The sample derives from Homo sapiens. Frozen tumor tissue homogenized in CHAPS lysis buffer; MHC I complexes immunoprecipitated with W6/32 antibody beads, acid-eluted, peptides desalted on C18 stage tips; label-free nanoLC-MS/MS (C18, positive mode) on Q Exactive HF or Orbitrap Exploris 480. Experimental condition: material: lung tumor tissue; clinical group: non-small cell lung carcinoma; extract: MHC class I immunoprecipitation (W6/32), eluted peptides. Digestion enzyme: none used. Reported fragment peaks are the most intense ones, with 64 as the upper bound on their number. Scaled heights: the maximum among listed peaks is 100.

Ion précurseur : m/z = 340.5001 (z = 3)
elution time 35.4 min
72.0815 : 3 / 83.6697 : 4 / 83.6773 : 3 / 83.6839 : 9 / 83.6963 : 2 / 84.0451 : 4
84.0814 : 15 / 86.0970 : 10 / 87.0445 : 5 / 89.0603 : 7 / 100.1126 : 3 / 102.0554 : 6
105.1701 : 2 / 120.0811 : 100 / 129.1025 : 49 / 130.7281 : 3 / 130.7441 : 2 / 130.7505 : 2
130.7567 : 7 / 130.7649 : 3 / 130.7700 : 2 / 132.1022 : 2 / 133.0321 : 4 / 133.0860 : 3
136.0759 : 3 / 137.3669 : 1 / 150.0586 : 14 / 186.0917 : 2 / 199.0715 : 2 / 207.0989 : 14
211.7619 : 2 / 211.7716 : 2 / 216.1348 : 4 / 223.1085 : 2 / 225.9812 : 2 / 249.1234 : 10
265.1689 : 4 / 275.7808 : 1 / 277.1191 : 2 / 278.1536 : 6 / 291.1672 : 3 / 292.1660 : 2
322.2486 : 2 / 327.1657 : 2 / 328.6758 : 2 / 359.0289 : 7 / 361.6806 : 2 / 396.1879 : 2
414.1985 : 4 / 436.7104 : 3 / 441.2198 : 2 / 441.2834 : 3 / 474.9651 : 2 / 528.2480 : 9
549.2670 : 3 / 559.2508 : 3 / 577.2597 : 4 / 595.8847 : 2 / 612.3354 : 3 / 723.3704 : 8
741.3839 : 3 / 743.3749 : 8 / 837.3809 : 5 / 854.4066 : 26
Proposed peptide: FESKSYKM (0.99)
Chemical formula: C46H70N10O14S; Theoretical neutral mass: 1018.4794 Da; Precursor mass error: -0.9 ppm; Intensity explained: 50%; Cleavages seen: 7 of 7; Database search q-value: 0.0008; Precursor neutral mass: 1018.478 Da
Marked peaks: 84.05 = imm E-H2O; 84.08 = imm K-NH3; 102.06 = imm E; 120.08 = imm F; 136.08 = imm Y; 150.06 = y1; 216.13 = internal-SK; 249.12 = a2; 277.12 = b2; 278.15 = y2; 292.17 = internal-YK; 328.68 = y5++; 436.71 = y7++; 441.22 = y3; 528.25 = y4; 743.37 = y6; 854.41 = y7-H2O